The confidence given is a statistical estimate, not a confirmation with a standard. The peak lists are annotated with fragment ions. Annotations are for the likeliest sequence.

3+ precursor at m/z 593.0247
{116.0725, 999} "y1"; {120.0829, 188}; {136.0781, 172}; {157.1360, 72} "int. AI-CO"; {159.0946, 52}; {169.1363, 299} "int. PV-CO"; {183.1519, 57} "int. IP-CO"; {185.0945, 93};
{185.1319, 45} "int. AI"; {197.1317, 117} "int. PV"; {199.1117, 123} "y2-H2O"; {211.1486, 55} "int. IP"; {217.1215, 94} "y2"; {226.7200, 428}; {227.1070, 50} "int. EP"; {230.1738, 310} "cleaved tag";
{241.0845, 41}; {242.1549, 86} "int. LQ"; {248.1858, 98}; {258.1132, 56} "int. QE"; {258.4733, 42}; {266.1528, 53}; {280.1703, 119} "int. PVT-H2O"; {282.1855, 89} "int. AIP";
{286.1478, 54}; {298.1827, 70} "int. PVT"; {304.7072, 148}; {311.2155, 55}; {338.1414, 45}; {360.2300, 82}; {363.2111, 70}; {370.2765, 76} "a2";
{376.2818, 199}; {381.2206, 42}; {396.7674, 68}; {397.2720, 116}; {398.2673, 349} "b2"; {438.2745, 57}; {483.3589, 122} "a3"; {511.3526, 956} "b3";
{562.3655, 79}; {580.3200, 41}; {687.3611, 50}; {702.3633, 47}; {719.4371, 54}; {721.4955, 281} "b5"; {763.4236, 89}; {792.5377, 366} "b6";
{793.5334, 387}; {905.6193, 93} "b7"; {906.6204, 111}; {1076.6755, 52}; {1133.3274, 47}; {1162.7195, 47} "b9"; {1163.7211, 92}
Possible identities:
* (+229.16)-PAIPLALQEPVTTTP | 0.99
Calculated mass: 1776.0236 Da
Precursor mass error: +16.1 ppm
Cleavages seen: 8 of 14
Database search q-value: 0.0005
Neutral mass: 1776.052 Da
Order not fixed by the main ion series: P1-A2, P4-L5, Q8-E9, P10-T13

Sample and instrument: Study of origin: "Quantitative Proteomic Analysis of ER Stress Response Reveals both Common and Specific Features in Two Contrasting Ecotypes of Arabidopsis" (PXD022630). Sampled organism(s): Arabidopsis thaliana. The sample: material: whole seedlings. Digestion: trypsin. The instrument was Q Exactive, and the fragmentation method was HCD.